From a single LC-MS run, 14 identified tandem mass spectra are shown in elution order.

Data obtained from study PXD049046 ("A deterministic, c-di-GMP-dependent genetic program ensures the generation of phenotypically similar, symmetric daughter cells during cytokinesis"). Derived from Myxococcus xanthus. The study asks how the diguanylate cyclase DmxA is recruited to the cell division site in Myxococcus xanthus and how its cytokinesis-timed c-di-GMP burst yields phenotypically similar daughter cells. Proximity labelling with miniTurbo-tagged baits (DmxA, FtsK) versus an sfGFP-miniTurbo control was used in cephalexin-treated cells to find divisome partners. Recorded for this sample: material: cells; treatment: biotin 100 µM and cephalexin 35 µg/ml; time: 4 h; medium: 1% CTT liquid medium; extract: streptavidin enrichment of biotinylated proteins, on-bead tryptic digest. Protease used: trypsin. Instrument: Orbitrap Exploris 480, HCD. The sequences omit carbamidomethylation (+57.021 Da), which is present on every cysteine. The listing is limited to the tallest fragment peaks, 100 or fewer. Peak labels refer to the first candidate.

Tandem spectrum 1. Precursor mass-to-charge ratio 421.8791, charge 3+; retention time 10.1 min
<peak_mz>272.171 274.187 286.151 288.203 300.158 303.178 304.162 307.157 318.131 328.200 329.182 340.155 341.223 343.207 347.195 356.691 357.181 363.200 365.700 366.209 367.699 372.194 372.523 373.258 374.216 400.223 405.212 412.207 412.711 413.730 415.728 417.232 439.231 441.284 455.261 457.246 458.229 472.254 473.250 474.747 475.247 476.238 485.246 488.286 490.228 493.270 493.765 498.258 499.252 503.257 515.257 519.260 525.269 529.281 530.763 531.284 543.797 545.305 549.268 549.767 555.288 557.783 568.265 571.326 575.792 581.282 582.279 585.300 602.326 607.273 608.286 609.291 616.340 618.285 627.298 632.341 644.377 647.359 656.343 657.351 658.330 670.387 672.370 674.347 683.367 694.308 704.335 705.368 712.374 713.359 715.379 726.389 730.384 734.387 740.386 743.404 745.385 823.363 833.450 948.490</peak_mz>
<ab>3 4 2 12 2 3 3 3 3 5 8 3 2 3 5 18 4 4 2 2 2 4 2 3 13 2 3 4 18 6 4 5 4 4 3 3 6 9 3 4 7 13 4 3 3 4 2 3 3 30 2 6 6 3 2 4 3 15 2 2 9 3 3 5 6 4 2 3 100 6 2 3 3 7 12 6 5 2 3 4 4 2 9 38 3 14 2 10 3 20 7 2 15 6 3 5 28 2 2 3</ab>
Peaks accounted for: 347.195 = y3 +EAK; 476.238 = y4 +E; 607.273 = y5 +M; 694.308 = y6 +S; 823.363 = y7 +E; 328.200 = b3 +AKQ; 441.284 = b4 +I; 657.351 = b6 +ES; 329.182 = b6 2+; 458.229 = y4-H2O
Plausible peptides:
* AKQIESMEEAK [fairly confident, 90%]
Mods: none
Backbone bonds with an ion: 6 of 10
Observed mass: 1262.615 Da
Probable second peptide in the scan: VAEGDVVR (2+, m/z 422.73): 274.187 = y2; 300.158 = b3; 357.181 = b4; 373.258 = y3; 488.286 = y4; 545.305 = y5; 674.347 = y6; 745.385 = y7

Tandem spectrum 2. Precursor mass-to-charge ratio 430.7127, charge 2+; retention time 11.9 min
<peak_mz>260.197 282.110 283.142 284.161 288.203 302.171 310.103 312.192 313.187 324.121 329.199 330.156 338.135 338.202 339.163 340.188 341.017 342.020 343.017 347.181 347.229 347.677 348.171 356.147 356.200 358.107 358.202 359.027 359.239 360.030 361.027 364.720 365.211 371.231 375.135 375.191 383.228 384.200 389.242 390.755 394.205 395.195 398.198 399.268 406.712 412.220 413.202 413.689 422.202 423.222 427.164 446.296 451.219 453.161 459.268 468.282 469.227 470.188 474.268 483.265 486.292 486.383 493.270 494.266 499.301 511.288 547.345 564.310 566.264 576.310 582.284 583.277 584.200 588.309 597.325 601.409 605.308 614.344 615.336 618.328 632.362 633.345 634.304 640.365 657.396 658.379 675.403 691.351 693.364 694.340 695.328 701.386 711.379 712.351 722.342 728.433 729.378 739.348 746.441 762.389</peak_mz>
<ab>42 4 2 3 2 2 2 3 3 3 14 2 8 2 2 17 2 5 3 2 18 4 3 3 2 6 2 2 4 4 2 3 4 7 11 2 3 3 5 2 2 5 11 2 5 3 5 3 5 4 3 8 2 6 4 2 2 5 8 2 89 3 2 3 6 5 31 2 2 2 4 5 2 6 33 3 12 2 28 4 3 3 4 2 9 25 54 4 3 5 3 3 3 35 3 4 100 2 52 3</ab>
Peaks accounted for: 260.197 = y2 +IK; 389.242 = y3 +E; 486.292 = y4 +P; 615.336 = y5 +E; 729.378 = y6 +N; 375.135 = b3 +MNE; 371.231 = y3-H2O; 468.282 = y4-H2O; 597.325 = y5-H2O; 712.351 = y6-NH3; 358.107 = b3-NH3; 584.200 = b5-NH3; 422.202 = parent-NH3 2+; 338.135 = int. EPE-H2O; 340.188 = int. PEI; 356.147 = int. EPE; 469.227 = int. EPEI; 470.188 = int. NEPE
Plausible peptides:
* MNEPEIK [confident, 99%]
Mods: none
Backbone bonds with an ion: 5 of 6
Observed mass: 859.411 Da
Probable second peptide in the scan: LAQTVTVK (2+, m/z 430.27): 313.187 = b3; 347.229 = y3; 446.296 = y4; 547.345 = y5; 675.403 = y6; 746.441 = y7

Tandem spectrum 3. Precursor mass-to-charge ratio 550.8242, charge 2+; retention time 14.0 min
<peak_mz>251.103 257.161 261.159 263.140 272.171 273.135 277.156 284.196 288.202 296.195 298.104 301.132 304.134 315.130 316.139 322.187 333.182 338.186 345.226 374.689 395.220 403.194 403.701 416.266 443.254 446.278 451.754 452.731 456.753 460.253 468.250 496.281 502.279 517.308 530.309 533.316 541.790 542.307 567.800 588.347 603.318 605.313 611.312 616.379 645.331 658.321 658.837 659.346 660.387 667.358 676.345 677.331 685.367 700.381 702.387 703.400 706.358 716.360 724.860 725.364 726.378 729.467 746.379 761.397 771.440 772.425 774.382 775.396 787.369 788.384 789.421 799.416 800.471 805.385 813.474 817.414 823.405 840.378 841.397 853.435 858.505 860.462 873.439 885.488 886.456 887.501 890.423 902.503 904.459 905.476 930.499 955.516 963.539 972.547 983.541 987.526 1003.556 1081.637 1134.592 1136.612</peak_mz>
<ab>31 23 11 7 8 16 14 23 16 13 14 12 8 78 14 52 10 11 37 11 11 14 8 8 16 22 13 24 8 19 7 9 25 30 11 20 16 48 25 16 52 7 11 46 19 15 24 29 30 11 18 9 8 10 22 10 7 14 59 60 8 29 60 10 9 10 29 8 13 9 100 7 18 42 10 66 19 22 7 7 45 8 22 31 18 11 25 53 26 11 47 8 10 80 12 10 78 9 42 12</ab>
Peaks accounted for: 416.266 = y4; 517.308 = y5 +T; 616.379 = y6 +V; 729.467 = y7 +I; 858.505 = y8 +E; 972.547 = y9 +N; 955.516 = y9-NH3; 468.250 = b4-NH3; 542.307 = parent-NH3 2+
Plausible peptides:
* KNEIVTGIAR [fairly confident, 90%]
Mods: none
Backbone bonds with an ion: 6 of 9
Observed mass: 1099.634 Da
Probable second peptide in the scan: TVDQAMTISNKDVAR (3+, m/z 550.28): 345.226 = y3; 460.253 = y4; 588.347 = y5; 702.387 = y6; 789.421 = y7; 902.503 = y8; 1003.556 = y9; 1134.592 = y10

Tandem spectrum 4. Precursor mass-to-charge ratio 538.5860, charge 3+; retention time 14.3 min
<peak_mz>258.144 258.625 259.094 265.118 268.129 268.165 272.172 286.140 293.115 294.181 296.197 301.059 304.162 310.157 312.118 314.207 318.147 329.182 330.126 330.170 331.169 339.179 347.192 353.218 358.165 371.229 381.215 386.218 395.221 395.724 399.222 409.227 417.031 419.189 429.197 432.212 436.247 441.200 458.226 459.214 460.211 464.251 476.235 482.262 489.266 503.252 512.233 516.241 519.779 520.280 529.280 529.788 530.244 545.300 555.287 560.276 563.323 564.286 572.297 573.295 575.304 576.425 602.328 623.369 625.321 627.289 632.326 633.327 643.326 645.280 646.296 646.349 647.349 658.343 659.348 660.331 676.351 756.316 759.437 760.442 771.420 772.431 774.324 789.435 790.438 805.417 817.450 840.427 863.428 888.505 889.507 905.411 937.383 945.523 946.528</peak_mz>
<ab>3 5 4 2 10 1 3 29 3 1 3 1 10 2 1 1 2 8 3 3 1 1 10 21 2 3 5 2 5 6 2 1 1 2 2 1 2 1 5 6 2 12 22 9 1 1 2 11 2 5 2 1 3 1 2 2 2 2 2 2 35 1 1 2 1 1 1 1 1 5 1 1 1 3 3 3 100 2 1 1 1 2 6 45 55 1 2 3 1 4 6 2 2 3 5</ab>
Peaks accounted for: 304.162 = y2 +ER; 419.189 = y3 +D; 516.241 = y4 +P; 258.625 = y4 2+; 645.280 = y5 +E; 774.324 = y6 +E; 937.383 = y7 +Y; 564.286 = b5; 339.179 = b6 2+ +L; 840.427 = b7 +Y; 756.316 = y6-H2O; 659.348 = b6-H2O; 660.331 = b6-NH3; 476.235 = b8-H2O 2+
Plausible peptides:
* NKYTGLYEEPDER [fairly confident, 90%]
Mods: none
Backbone bonds with an ion: 7 of 12
Observed mass: 1612.736 Da
Probable second peptide in the scan: EGVITVEEAK (2+, m/z 537.79): 286.140 = b3; 347.192 = y3; 399.222 = b4; 575.304 = y5; 676.351 = y6; 789.435 = y7; 888.505 = y8; 945.523 = y9

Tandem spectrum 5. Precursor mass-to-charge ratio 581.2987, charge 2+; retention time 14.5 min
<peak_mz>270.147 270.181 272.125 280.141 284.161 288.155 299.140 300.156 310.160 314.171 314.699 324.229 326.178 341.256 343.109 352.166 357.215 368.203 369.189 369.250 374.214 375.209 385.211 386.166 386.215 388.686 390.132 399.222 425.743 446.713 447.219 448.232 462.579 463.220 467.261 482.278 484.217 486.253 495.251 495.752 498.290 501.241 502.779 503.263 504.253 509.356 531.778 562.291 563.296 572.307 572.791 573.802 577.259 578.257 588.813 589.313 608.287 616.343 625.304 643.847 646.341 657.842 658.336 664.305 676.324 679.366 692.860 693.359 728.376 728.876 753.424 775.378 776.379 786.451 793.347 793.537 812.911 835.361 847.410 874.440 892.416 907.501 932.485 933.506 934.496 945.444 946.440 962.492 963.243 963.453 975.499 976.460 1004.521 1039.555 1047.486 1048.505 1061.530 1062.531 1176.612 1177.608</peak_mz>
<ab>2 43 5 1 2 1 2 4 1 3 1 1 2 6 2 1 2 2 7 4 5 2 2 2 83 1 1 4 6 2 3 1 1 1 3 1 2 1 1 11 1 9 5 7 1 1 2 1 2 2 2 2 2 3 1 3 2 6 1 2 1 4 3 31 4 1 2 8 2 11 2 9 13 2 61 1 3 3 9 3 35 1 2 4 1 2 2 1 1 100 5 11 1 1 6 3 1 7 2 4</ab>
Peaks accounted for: 386.215 = y3 +PNR; 501.241 = y4 +D; 664.305 = y5 +Y; 793.347 = y6 +E; 892.416 = y7 +V; 446.713 = y7 2+; 963.453 = y8 +A; 1062.531 = y9 +V; 270.181 = b3 +VVA; 369.250 = b4 +V; 498.290 = b5 +E; 776.379 = b7 +YD; 368.203 = y3-H2O; 369.189 = y3-NH3; 484.217 = y4-NH3; 945.444 = y8-H2O; 341.256 = a4; 300.156 = int. AVE; 399.222 = int. VAVE; 463.220 = int. AVEY; 447.219 = y7 2+ M+1; 946.440 = y8-H2O M+1
Plausible peptides:
* VVAVEYDPNR [confident, 99%]
Mods: none
Backbone bonds with an ion: 7 of 9
Observed mass: 1160.583 Da
Probable second peptide in the scan: IAEACLEGAAR (2+, m/z 580.79): 314.171 = b3; 374.214 = y4; 385.211 = b4; 616.343 = y6; 847.410 = y8; 1047.486 = y10

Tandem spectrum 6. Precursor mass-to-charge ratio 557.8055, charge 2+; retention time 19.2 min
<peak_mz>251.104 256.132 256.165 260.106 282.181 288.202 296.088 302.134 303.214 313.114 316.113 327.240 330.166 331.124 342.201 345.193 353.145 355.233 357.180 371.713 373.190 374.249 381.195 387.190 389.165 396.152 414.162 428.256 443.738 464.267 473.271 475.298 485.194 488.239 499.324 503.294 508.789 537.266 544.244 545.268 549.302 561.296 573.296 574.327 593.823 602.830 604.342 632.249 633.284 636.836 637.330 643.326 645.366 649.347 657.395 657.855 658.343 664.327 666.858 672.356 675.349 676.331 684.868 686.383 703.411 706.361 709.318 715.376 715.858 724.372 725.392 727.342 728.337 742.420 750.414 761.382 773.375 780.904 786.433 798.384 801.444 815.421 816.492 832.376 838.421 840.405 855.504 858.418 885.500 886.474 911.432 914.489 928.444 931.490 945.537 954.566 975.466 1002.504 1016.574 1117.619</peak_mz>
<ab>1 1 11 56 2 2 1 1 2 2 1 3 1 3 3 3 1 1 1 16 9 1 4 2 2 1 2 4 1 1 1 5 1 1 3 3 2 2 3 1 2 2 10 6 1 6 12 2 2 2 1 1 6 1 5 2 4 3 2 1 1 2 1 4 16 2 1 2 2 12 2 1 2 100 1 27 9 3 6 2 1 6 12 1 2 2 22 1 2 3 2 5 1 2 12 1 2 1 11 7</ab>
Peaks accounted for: 503.294 = y5; 574.327 = y6 +A; 645.366 = y7 +A; 742.420 = y8 +P; 371.713 = y8 2+; 855.504 = y9 +I; 428.256 = y9 2+; 954.566 = y10 +V; 260.106 = b2 +CV; 373.190 = b3 +I; 725.392 = y8-NH3; 345.193 = a3; 282.181 = int. IPA
Plausible peptides:
* CVIPAAGLGTR [confident, 99%]
Mods: only the fixed ones
Backbone bonds with an ion: 6 of 10
Observed mass: 1113.596 Da
Probable second peptide in the scan: LIDQSTAEIVETAKR (3+, m/z 558.64): 303.214 = y2; 342.201 = b3; 374.249 = y3; 475.298 = y4; 604.342 = y5; 658.343 = b6; 703.411 = y6; 816.492 = y7; 858.418 = b8; 945.537 = y8; 1016.574 = y9; 1117.619 = y10

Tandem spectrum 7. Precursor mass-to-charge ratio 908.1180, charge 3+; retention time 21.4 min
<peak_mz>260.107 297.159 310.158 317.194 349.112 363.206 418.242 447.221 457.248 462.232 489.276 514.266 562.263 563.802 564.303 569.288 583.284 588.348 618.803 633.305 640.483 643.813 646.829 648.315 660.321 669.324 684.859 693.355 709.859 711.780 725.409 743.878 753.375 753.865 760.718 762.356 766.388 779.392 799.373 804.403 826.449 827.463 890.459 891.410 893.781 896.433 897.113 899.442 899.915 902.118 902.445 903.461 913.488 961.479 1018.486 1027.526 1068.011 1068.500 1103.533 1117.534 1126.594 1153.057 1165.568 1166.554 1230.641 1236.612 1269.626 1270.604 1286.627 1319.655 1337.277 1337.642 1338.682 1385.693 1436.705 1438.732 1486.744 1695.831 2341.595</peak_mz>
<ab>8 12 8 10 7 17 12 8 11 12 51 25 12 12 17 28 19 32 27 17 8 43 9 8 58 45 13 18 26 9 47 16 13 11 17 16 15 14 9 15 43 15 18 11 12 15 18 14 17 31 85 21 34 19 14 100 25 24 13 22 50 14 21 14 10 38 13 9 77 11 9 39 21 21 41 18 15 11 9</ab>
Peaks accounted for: 317.194 = y3 +AAR; 418.242 = y4 +T; 489.276 = y5 +A; 588.348 = y6 +V; 725.409 = y7 +H; 363.206 = y7 2+; 826.449 = y8 +T; 913.488 = y9 +S; 457.248 = y9 2+; 1027.526 = y10 +N; 514.266 = y10 2+; 1126.594 = y11 +V; 563.802 = y11 2+; 1286.627 = y12 +C; 643.813 = y12 2+; 1385.693 = y13 +V; 693.355 = y13 2+; 1486.744 = y14 +T; 743.878 = y14 2+; 779.392 = y15 2+ +A; 1269.626 = y23 2+; 961.479 = b8; 1018.486 = b9 +G; 1165.568 = b10 +F; 583.284 = b10 2+; 1236.612 = b11 +A; 618.803 = b11 2+; 1337.642 = b12 +T; 669.324 = b12 2+; 1436.705 = b13 +V; 1695.831 = b15 +CV; 1068.011 = b19 2+; 1117.534 = b20 2+ +V; 1153.057 = b21 2+ +A; 1319.655 = b12-H2O; 660.321 = b12-H2O 2+; 709.859 = b13-H2O 2+; 896.433 = b16-H2O 2+; 902.118 = parent-H2O 3+; 902.445 = parent-NH3 3+; 260.107 = int. VC
Plausible peptides:
* LAEEARQYGFATVCVNSTHVATAAR [confident, 99%]
Mods: only the fixed ones
Backbone bonds with an ion: 16 of 24
Observed mass: 2721.332 Da

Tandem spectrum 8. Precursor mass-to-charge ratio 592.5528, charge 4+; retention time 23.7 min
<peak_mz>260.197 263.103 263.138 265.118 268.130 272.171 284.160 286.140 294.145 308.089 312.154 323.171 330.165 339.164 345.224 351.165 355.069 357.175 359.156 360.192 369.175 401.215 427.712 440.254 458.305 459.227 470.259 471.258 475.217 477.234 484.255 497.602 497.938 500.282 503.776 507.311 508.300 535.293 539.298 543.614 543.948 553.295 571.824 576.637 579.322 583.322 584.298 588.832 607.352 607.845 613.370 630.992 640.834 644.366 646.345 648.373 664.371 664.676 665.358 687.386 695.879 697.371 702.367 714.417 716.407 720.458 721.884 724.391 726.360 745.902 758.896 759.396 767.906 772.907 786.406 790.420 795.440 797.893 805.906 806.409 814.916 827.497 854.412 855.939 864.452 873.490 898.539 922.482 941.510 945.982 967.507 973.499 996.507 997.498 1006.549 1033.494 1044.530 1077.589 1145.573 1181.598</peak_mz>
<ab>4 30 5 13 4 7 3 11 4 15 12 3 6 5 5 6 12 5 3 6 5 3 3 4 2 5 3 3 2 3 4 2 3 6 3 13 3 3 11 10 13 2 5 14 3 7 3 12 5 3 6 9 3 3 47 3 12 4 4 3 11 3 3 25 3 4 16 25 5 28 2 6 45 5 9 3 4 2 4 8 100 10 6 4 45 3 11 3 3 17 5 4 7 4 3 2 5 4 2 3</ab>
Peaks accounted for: 720.458 = y6; 507.311 = y8 2+ +HR; 607.352 = y10 2+ +AE; 664.371 = y11 2+ +N; 721.884 = y12 2+ +D; 786.406 = y13 2+ +E; 814.916 = y14 2+ +G; 543.614 = y14 3+; 864.452 = y15 2+ +V; 576.637 = y15 3+; 945.982 = y16 2+ +Y; 630.992 = y16 3+; 996.507 = y17 2+ +T; 664.676 = y17 3+; 702.367 = y18 3+ +L; 263.103 = b2 +FD; 477.234 = b4 +LT; 805.906 = y14-H2O 2+; 806.409 = y14-NH3 2+; 855.939 = y15-NH3 2+; 1044.530 = y18-NH3 2+; 459.227 = b4-H2O; 312.154 = int. DLT-H2O; 330.165 = int. DLT; 543.948 = y14 3+ M+1
Plausible peptides:
* FDLTYVGEDNAEHRPVVLHR [confident, 99%]
Mods: none
Backbone bonds with an ion: 11 of 19
Observed mass: 2366.182 Da
Probable second peptide in the scan: GEVPLVHADVDADIVAR (3+, m/z 592.65): 286.140 = b3; 345.224 = y3; 759.396 = y7; 973.499 = y9; 1181.598 = y11

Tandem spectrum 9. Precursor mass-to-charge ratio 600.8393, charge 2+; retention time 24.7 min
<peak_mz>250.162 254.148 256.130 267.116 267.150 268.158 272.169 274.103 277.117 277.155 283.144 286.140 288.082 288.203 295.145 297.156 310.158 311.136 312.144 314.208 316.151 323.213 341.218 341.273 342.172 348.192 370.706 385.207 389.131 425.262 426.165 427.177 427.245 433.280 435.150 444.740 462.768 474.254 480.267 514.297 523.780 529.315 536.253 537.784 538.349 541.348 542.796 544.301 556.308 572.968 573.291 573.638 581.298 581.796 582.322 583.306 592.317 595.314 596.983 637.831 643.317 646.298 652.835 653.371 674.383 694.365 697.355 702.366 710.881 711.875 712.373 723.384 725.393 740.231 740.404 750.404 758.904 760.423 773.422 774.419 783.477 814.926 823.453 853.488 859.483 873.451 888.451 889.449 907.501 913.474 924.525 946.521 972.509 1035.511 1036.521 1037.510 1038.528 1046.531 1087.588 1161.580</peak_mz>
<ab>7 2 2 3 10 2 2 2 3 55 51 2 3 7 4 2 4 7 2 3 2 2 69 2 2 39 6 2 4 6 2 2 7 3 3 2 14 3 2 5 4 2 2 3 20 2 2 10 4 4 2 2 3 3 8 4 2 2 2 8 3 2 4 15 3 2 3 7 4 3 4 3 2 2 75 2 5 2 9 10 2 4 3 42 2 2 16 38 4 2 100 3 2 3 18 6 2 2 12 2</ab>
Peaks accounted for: 288.203 = y2 +LR; 425.262 = y3 +H; 538.349 = y4 +L; 653.371 = y5 +D; 740.404 = y6 +S; 370.706 = y6 2+; 853.488 = y7 +I; 427.245 = y7 2+; 924.525 = y8 +A; 462.768 = y8 2+; 1087.588 = y9 +Y; 544.301 = y9 2+; 277.155 = b2 +LY; 348.192 = b3 +A; 913.474 = b8; 723.384 = y6-NH3; 907.501 = y8-NH3; 316.151 = int. ISD
Plausible peptides:
* LYAISDLHLR [confident, 99%]
Mods: none
Backbone bonds with an ion: 8 of 9
Observed mass: 1199.664 Da
Probable second peptide in the scan: YFDGDFLPPK (2+, m/z 599.79): 311.136 = b2; 341.218 = y3; 426.165 = b3; 773.422 = y7; 888.451 = y8; 1035.511 = y9

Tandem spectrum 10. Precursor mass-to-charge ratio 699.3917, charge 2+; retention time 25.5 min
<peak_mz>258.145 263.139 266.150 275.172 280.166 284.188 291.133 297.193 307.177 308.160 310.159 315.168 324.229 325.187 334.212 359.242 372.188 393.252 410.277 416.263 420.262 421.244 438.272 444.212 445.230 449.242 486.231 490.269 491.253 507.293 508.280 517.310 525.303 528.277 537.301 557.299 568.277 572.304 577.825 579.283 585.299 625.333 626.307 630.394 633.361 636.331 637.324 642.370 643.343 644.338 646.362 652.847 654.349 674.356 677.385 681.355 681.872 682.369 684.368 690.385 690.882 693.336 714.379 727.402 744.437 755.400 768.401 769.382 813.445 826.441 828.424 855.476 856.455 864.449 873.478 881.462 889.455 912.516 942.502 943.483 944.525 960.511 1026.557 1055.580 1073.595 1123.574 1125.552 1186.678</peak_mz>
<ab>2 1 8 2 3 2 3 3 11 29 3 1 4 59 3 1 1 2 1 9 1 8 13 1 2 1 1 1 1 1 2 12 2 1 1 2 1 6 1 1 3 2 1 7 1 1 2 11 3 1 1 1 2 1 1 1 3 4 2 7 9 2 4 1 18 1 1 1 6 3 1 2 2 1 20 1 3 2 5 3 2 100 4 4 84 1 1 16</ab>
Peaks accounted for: 359.242 = y3 +LAR; 416.263 = y4 +G; 517.310 = y5 +T; 630.394 = y6 +L; 744.437 = y7 +N; 873.478 = y8 +E; 960.511 = y9 +S; 1073.595 = y10 +L; 537.301 = y10 2+; 1186.678 = y11 +I; 642.370 = y12 2+ +P; 325.187 = b3 +NPI; 438.272 = b4 +L; 525.303 = b5 +S; 654.349 = b6 +E; 855.476 = y8-H2O; 856.455 = y8-NH3; 942.502 = y9-H2O; 943.483 = y9-NH3; 1055.580 = y10-H2O; 633.361 = y12-H2O 2+; 307.177 = b3-H2O; 308.160 = b3-NH3; 420.262 = b4-H2O; 421.244 = b4-NH3; 507.293 = b5-H2O; 508.280 = b5-NH3; 636.331 = b6-H2O; 637.324 = b6-NH3; 864.449 = b8-NH3; 297.193 = a3; 410.277 = a4; 690.385 = parent-H2O 2+; 690.882 = parent-NH3 2+; 324.229 = int. PIL; 444.212 = int. LSEN
Plausible peptides:
* NPILSENLTGLAR [confident, 99%]
Mods: none
Backbone bonds with an ion: 10 of 12
Observed mass: 1396.769 Da

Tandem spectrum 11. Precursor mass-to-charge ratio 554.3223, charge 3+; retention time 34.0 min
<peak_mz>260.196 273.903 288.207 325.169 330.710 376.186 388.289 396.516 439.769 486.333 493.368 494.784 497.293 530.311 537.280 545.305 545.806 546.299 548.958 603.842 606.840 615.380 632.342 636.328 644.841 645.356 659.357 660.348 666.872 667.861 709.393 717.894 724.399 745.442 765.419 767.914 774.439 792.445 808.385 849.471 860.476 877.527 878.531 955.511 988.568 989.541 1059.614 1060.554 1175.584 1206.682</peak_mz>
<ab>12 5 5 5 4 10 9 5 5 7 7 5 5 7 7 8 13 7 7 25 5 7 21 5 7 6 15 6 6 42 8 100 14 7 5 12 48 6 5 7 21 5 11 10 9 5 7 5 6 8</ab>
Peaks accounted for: 260.196 = y2 +IK; 388.289 = y3 +K; 745.442 = y6 +IED; 860.476 = y7 +D; 988.568 = y8 +K; 494.784 = y8 2+; 1059.614 = y9 +A; 530.311 = y9 2+; 1206.682 = y10 +F; 603.842 = y10 2+; 717.894 = y12 2+ +VE; 774.439 = y13 2+ +L; 659.357 = y11-H2O 2+; 709.393 = y12-NH3 2+; 765.419 = y13-H2O 2+; 376.186 = int. VEF
Plausible peptides:
* ILVEFAKDIEDKIK [confident, 99%]
Mods: none
Backbone bonds with an ion: 9 of 13
Observed mass: 1659.945 Da

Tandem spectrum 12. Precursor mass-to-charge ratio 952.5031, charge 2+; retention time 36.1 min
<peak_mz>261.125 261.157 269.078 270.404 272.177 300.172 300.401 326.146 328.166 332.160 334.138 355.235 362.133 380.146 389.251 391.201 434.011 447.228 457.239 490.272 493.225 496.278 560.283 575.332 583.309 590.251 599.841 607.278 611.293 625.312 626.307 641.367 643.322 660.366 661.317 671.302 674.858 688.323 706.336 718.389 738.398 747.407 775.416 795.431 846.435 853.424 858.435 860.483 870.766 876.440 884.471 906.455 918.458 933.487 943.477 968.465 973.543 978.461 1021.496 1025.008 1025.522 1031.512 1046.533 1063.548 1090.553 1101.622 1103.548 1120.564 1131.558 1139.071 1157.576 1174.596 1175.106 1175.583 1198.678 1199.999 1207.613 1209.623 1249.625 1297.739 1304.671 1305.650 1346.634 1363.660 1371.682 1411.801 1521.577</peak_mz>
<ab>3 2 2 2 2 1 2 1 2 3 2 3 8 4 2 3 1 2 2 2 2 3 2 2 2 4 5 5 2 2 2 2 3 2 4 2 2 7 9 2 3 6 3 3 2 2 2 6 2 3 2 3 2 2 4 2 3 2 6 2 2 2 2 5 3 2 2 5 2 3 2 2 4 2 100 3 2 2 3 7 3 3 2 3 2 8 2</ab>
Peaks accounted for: 389.251 = y3 +ITR; 660.366 = y6 +AAE; 747.407 = y7 +S; 860.483 = y8 +L; 1101.622 = y10 +QL; 1198.678 = y11 +P; 599.841 = y11 2+; 1297.739 = y12 +V; 1411.801 = y13 +N; 380.146 = b3 +ESY; 493.225 = b4 +L; 607.278 = b5 +N; 706.336 = b6 +V; 362.133 = b3-H2O; 590.251 = b5-NH3; 688.323 = b6-H2O
Plausible peptides:
* ESYLNVPQLLSAAEITR [fairly confident, 90%]
Mods: none
Backbone bonds with an ion: 9 of 16
Observed mass: 1902.992 Da
Probable second peptide in the scan: LIQAQSTAAM(ox)LTTFNEVDMGEVMALR (3+, m/z 952.80): 355.235 = b3; 718.389 = y6; 775.416 = y7; 906.455 = y8; 1031.512 = b10

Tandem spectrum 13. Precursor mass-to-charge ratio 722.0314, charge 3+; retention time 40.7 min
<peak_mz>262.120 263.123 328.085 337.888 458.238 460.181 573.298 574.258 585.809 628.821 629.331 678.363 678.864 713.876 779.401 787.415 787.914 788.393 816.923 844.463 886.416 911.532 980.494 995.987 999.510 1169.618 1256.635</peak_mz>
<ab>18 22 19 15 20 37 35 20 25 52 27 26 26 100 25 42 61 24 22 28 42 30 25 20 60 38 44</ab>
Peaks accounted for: 886.416 = y7; 999.510 = y8 +L; 1169.618 = y10 +GI; 1256.635 = y11 +S; 628.821 = y11 2+; 678.363 = y12 2+ +V; 713.876 = y13 2+ +A; 787.415 = y14 2+ +F; 460.181 = b4-H2O; 574.258 = b5-NH3; 262.120 = int. FN; 678.864 = y12 2+ M+1; 787.914 = y14 2+ M+1
Plausible peptides:
* ESFNLFAVSGILFNHESPR [fairly confident, 90%]
Mods: none
Backbone bonds with an ion: 7 of 18
Observed mass: 2163.072 Da

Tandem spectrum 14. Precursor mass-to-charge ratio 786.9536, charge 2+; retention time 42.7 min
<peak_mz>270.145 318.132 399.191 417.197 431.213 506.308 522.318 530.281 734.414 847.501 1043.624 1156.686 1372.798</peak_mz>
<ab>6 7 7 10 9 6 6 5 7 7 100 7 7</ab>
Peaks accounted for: 506.308 = y4; 734.414 = y6 +LD; 847.501 = y7 +L; 1043.624 = y9 +PV; 522.318 = y9 2+; 417.197 = b4; 530.281 = b5 +L; 270.145 = b3-H2O; 399.191 = b4-H2O; 431.213 = int. TSEL
Plausible peptides:
* VTSELPVLLDFIAR [fairly confident, 90%]
Mods: none
Backbone bonds with an ion: 5 of 13
Observed mass: 1571.893 Da